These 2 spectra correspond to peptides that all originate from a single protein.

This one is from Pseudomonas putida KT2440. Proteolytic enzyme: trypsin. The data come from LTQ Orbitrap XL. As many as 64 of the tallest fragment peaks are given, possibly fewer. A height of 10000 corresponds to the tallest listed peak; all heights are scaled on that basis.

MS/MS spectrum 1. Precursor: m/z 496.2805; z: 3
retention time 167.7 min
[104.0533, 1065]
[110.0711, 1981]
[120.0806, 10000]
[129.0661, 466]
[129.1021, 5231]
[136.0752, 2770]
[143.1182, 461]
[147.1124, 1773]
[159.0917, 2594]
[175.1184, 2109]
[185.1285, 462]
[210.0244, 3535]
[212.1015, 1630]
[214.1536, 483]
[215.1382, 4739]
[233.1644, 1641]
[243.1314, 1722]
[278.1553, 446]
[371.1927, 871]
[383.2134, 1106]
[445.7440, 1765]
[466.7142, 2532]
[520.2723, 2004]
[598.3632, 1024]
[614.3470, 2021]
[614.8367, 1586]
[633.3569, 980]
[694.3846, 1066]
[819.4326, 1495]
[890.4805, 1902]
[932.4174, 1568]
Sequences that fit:
#1 IEQLLAWLHHAR - 0.99
Peak annotations:
[104.0533, 1065] [?]
[110.0711, 1981] [immonium H]
[120.0806, 10000] [?]
[129.0661, 466] [?]
[129.1021, 5231] [?]
[136.0752, 2770] [?]
[143.1182, 461] [?]
[147.1124, 1773] [?]
[159.0917, 2594] [immonium W]
[175.1184, 2109] [y1]
[185.1285, 462] [int. LA]
[210.0244, 3535] [?]
[212.1015, 1630] [?]
[214.1536, 483] [?]
[215.1382, 4739] [a2]
[233.1644, 1641] [?]
[243.1314, 1722] [b2]
[278.1553, 446] [?]
[371.1927, 871] [b3]
[383.2134, 1106] [y3]
[445.7440, 1765] [y7++]
[466.7142, 2532] [?]
[520.2723, 2004] [y4]
[598.3632, 1024] [?]
[614.3470, 2021] [y10-NH3++]
[614.8367, 1586] [?]
[633.3569, 980] [y5]
[694.3846, 1066] [?]
[819.4326, 1495] [y6]
[890.4805, 1902] [y7]
[932.4174, 1568] [?]

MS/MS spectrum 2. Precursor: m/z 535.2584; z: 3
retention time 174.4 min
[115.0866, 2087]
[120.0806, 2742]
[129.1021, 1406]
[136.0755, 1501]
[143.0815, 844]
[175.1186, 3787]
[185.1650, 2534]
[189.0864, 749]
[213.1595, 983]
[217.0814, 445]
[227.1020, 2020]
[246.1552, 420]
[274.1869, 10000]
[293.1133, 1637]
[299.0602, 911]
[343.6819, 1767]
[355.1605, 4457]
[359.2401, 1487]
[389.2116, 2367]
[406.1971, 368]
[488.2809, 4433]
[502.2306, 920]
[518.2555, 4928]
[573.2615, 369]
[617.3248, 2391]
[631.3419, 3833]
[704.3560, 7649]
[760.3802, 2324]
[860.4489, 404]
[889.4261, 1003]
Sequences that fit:
#1 AAPEQFAEELEDVR - 0.99
Peak annotations:
[115.0866, 2087] [a2]
[120.0806, 2742] [immonium F]
[129.1021, 1406] [?]
[136.0755, 1501] [?]
[143.0815, 844] [b2]
[175.1186, 3787] [y1]
[185.1650, 2534] [?]
[189.0864, 749] [?]
[213.1595, 983] [?]
[217.0814, 445] [?]
[227.1020, 2020] [int. PE]
[246.1552, 420] [?]
[274.1869, 10000] [y2]
[293.1133, 1637] [?]
[299.0602, 911] [?]
[343.6819, 1767] [?]
[355.1605, 4457] [int. PEQ]
[359.2401, 1487] [?]
[389.2116, 2367] [y3]
[406.1971, 368] [?]
[488.2809, 4433] [?]
[502.2306, 920] [int. PEQF]
[518.2555, 4928] [y4]
[573.2615, 369] [int. PEQFA]
[617.3248, 2391] [?]
[631.3419, 3833] [y5]
[704.3560, 7649] [?]
[760.3802, 2324] [y6]
[860.4489, 404] [?]
[889.4261, 1003] [y7]

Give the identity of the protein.
Thiamine triphosphatase (ygiF, Q88CJ4).

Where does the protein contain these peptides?
AAPEQFAEELEDVR (311-324), IEQLLAWLHHAR (391-402).

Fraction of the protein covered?
The coverage comes to 26 of 455 residues, or 6%.